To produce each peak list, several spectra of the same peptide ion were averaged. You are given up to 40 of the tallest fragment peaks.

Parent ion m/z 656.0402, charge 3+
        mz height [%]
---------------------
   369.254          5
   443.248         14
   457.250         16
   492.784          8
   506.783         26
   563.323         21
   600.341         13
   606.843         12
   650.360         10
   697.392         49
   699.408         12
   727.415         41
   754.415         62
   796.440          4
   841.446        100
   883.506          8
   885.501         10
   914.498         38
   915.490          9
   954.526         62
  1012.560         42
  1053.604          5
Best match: VLRPGGFWVLSGPPIGWK
Confidence: 0.90
Modifications: none; Matched intensity: 82%; Order taken from the database: V1-R3, P4-F7, P14-K18
Fragment matches: b3 at 369.254, b8(2+) at 457.250, b9(2+) at 506.783, b10(2+) at 563.323, y5 at 600.341, b11(2+) at 606.843, p-NH3(3+) at 650.360, y6 at 697.392, b7 at 727.415, y7 at 754.415, y8 at 841.446, y9 at 954.526, b9 at 1012.560, y10 at 1053.604

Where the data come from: The biological material was derived from Zea mays. Method used for fragmentation: CID.